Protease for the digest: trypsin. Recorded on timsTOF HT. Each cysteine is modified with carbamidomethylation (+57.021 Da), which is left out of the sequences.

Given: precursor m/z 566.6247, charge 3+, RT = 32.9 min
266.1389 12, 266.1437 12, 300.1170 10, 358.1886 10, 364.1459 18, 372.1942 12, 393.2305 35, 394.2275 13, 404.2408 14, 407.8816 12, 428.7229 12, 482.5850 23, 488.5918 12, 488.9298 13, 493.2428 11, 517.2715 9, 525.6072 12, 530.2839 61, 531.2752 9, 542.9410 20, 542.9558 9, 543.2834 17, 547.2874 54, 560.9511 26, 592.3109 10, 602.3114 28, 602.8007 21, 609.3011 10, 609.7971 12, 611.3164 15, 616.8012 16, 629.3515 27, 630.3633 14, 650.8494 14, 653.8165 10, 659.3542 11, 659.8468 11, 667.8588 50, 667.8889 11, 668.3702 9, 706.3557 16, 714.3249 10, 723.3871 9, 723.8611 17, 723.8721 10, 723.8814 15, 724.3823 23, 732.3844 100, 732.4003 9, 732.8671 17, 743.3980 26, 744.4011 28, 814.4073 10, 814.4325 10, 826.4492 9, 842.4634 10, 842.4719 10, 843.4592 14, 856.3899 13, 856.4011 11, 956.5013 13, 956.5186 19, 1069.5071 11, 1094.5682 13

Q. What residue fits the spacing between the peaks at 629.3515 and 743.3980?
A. The two peaks differ by 114.0465; this matches asparagine (N), residue mass 114.0429.

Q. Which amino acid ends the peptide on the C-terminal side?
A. Arginine [R].

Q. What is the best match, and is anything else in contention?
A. AYELQHNVNVHFAR [almost certain]

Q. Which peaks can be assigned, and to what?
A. 732.38 = y12^2+, 530.28 = y4, 547.29 = y9^2+, 667.86 = y11^2+, 393.23 = y3, 629.35 = y5, 560.95 = precursor-NH3^3+, 743.40 = y6, 602.80 = y10-NH3^2+, 542.94 = y13^3+, 364.15 = b3, 723.86 = y12-NH3^2+, 611.32 = y10^2+, 488.93 = y12^3+ isotope, 956.50 = y8, 856.39 = b7, 488.59 = y12^3+, 1069.51 = b9, 659.35 = y11-NH3^2+, 842.46 = y7